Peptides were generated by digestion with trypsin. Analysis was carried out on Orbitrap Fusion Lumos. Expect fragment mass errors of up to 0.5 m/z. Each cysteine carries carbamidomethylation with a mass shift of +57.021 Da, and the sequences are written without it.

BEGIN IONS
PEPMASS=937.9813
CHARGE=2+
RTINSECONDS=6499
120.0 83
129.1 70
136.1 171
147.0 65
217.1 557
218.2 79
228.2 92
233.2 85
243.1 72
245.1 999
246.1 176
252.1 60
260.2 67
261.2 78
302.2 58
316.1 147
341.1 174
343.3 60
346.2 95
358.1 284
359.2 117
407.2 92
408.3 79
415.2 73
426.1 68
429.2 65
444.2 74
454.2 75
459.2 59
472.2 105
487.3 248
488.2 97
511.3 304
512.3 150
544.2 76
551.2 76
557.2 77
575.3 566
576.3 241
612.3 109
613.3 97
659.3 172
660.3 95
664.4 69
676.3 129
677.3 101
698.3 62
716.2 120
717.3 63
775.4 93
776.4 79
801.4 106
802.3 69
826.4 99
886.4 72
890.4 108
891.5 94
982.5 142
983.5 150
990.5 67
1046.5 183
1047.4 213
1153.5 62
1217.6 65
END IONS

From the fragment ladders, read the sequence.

With a charge of 2+, the precursor at m/z 937.9813 amounts to 1873.948 Da as a neutral molecule.

y series, read from the C-terminus, starting from water plus a proton (19.018):
y1 147.0: +128.0 = K/Q
y2 260.2: +113.2 = L/I
y3 407.2: +147.0 = possibly F, or M(+15.99)
y5 575.3: +168.1 = a mass that would fit A + P
y6 676.3: +101.0 = T
y7 775.4: +99.1 = V
y8 890.4: +115.0 = D
y(n) 1046.5: +156.1 = a mass that would fit R, or G + V
The whole peptide (MH+) lies 828.5 above the last y ion, matching an open gap

b series (read from the N-terminus; start 1.007, a proton):
b2 245.1: +244.1 = a mass that would fit D + E, or F + P, or L/I + M, or M(+15.99) + P
b3 358.1: +113.0 = L/I
b4 487.3: +129.2 = E
b5 544.2: +56.9 = G
b6 659.3: +115.1 = D
b7 716.2: +56.9 = G
b9 886.4: +170.2 = a mass that would fit A + V, or G + L/I

Across the two ladders, b 716.2 to the complement of y 1046.5: 113.3 = L/I
Across the two ladders, b 886.4 to the complement of y 1046.5: 56.9 = G
Across the two ladders, b 886.4 to the complement of y 890.4: 99.2 = V

Result: {244.1}LEGDGLGVDVT{168.1}{147.0}L(K/Q), incomplete where a mass is shown. L = Leu or Ile.

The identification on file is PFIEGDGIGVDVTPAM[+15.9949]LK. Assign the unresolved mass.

Gap 244.1 -> PF (244.121)
Gap 168.1 -> PA (168.090)
Gap 147.0 -> M[+15.9949] (147.035)
Its calculated mass is 1873.950 Da, and the precursor gives 1873.948.

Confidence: 99%
Fragment assignments:
245.1: b2
575.3: y5
217.1: a2
358.1: b3
487.3: b4
576.3: y5 isotope
1046.5: y10
341.1: b3-NH3
659.3: b6
676.3: y6
716.2: b7
890.4: y8
801.4: a8
488.2: b4 isotope
660.3: b6 isotope
775.4: y7
407.2: y3
120.0: imm(F)
557.2: y5-H2O
544.2: b5
886.4: b9
243.1: y2-NH3
129.1: y1-H2O
260.2: y2
147.0: y1
717.3: b7 isotope
698.3: b7-H2O
459.2: a4